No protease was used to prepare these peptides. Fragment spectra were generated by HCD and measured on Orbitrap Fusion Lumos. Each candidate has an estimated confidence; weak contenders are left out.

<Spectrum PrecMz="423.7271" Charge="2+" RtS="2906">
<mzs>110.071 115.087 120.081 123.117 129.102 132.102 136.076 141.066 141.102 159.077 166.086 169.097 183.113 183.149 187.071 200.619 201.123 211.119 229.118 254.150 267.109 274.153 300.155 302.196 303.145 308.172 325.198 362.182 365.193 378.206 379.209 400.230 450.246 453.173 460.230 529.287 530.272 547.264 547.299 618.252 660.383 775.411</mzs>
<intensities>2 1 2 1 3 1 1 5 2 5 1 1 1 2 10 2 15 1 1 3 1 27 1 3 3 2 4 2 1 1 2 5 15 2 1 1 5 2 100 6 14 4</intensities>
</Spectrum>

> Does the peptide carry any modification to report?
Negative.

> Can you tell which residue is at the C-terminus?
F = phenylalanine.

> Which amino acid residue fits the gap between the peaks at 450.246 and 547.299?
Difference 97.053, in line with proline (P) (residue mass 97.053).

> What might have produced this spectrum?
{"ADLPARGF": "very high, 99%"}

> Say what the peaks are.
547.299 → y5
274.153 → y5++
201.123 → internal-DL-CO
450.246 → y4
660.383 → y6
187.071 → b2
159.077 → a2
530.272 → y5-NH3
775.411 → y7
325.198 → internal-PAR
362.182 → y3-NH3
379.209 → y3
120.081 → imm F
141.102 → internal-PA-CO
169.097 → internal-PA
229.118 → internal-DL
166.086 → y1
300.155 → b3

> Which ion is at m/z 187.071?
Peak m/z 187.071 -> b2: the first 2 residues (AD), charge 1+.